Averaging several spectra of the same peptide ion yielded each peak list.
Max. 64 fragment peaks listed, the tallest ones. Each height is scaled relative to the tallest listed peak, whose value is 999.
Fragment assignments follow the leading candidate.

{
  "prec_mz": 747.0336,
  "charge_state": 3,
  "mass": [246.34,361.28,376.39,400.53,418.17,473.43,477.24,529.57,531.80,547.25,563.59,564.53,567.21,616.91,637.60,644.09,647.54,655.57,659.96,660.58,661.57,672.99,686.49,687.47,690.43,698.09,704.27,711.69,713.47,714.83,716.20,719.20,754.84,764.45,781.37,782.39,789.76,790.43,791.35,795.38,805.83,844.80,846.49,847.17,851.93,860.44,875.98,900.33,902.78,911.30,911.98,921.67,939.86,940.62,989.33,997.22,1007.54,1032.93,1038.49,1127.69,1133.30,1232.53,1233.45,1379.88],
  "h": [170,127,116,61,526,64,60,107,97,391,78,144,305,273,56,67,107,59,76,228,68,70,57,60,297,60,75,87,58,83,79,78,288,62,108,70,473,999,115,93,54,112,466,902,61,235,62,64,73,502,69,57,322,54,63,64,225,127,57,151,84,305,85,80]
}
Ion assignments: 246.34 is y(2) | 361.28 is y(3) | 418.17 is y(4) | 547.25 is y(5) | 660.58 is y(6) | 1007.54 is y(9) | 789.76 is y(15)^2 | 531.80 is b(8)^2 | 567.21 is b(9)^2 | 1232.53 is b(10) | 616.91 is b(10)^2 | 754.84 is b(12)^2 | 847.17 is b(14)^2 | 911.30 is b(15)^2 | 939.86 is b(16)^2 | 1032.93 is b(18)^2 | 713.47 is y(7)-H2O | 690.43 is y(13)^2 or b(11)^2 | 860.44 is y(8) or b(6) | 1233.45 is b(10)+i
Best hit: (tmt)-GLC(cam)TQASDAVFEALEGDAR
Estimated confidence: high
Not ruled out: none in contention
Elemental formula: C91[13C]4H152N25[15N]O34S | Calculated monoisotopic mass: 2238.0790 Da | Backbone bonds with an ion: 11 of 18

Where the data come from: Species of origin: Zea mays. Fragmentation used: CID. The fragment scans are low resolution (about ±0.5 m/z).